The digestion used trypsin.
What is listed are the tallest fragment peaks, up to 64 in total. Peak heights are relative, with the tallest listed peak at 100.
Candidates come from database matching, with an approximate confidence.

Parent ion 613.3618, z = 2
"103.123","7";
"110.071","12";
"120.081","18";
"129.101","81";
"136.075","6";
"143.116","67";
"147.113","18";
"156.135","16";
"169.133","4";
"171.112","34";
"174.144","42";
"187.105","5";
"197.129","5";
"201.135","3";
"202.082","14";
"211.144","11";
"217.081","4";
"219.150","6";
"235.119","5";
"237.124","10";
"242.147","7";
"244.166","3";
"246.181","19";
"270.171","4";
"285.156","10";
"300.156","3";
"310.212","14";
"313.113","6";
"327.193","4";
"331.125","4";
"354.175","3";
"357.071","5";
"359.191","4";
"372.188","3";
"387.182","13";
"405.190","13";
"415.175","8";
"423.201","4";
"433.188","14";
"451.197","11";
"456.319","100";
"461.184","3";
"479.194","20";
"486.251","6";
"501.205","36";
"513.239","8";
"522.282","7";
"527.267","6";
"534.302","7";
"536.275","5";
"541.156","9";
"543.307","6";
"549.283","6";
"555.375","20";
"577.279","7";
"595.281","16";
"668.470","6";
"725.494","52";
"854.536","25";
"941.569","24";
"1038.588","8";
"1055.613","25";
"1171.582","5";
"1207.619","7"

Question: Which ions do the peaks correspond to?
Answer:
y1-H2O	129.101
a2	143.116
y1	147.113
VP-CO internal	169.133
b2	171.112
VP internal	197.129
NS internal	202.082
PI internal	211.144
SE internal	217.081
y2	246.181
b3	285.156
EGL internal	300.156
LVP internal	310.212
NSE-H2O internal	313.113
NSE internal	331.125
b4-H2O	354.175
b4	372.188
y4	456.319
y6	668.470
y7	725.494
y8	854.536
y9	941.569
y10-NH3	1038.588
y10	1055.613

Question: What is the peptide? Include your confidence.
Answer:
* AVNSEGLVPIVK, 0.99